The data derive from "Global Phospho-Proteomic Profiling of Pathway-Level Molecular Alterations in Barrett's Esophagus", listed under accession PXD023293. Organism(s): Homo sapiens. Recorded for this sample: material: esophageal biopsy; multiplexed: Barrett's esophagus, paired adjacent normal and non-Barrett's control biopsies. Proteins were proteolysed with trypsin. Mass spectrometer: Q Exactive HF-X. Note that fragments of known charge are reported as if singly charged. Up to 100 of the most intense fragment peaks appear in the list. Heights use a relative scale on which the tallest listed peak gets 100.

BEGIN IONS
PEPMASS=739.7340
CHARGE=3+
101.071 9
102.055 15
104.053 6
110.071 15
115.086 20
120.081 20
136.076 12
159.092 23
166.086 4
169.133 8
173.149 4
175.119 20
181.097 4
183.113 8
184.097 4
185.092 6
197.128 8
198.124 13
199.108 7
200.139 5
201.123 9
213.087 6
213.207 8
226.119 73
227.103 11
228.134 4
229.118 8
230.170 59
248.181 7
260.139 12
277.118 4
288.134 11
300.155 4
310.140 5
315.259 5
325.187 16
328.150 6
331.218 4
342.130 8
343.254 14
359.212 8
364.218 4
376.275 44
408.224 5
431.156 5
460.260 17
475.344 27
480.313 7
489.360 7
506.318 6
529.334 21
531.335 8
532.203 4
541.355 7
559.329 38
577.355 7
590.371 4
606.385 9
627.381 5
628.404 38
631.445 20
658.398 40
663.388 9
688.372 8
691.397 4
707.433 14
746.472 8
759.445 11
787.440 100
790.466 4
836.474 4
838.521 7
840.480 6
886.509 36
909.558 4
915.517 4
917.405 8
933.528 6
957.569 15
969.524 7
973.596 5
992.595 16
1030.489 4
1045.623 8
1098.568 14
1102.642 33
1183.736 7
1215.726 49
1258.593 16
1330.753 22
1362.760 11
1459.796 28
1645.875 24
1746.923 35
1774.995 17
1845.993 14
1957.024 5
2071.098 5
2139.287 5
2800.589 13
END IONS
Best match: [+229.1629]-LWVPDEEVSPETMVK[+229.1629] [very high, 99%]
PTMs: a TMT 6/10/11-plex tag on the N-terminus and a TMT 6/10/11-plex tag on K15
Molecular formula: C95[13C]8H163N19[15N]2O30S
Theoretical neutral mass: 2216.1805 Da
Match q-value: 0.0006
Protein match: Sister chromatid cohesion protein PDS5 homolog B (PDS5B, Q9NTI5)
Residues: 811-825
Species: Homo sapiens
Stretches of unproven order: P4-D5, V8-S9
Marked peaks: immonium E (102.055), immonium M (104.053), immonium W (159.092), intact tag (230.170), a1 (315.259), b1 (343.254), y1 (376.275), y2 (475.344), b2 (529.334), y3 (606.385), b3 (628.404), y4 (707.433), y5 (836.474), b5 (840.480), y6-H2O (915.517), y6 (933.528), b6 (969.524), b7 (1098.568)